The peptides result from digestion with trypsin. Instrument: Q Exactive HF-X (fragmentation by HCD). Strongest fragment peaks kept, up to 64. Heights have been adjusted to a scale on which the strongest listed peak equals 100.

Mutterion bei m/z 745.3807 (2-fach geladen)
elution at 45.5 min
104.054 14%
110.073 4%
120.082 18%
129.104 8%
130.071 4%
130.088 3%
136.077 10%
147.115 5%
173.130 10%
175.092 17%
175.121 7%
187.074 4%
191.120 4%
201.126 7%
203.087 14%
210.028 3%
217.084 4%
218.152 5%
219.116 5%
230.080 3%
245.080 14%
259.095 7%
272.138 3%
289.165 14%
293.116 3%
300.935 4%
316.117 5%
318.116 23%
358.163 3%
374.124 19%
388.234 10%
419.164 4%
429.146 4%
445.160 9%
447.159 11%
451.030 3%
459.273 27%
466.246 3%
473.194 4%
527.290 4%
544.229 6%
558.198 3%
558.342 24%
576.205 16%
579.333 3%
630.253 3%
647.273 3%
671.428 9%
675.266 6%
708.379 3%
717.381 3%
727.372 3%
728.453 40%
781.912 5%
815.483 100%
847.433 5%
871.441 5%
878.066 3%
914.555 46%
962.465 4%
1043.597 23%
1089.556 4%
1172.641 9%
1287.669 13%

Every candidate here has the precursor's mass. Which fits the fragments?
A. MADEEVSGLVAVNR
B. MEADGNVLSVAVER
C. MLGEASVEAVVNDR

The answer is A.

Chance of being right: 99%
Labelled peaks: 104.05: imm M, 175.09: a2, 175.12: y1, 187.07: int(AD), 203.09: b2, 217.08: int(DE-CO), 245.08: int(DE), 259.10: int(EE), 272.14: y2-NH3, 289.17: y2, 316.12: int(ADE), 318.12: b3, 358.16: int(EEV), 374.12: int(DEE), 388.23: y3, 419.16: a4, 429.15: b4-H2O, 445.16: int(ADEE), 447.16: b4, 459.27: y4, 473.19: int(DEEV), 558.20: b5-H2O, 558.34: y5, 576.21: b5, 671.43: y6, 728.45: y7, 815.48: y8, 914.56: y9, 1043.60: y10, 1172.64: y11, 1287.67: y12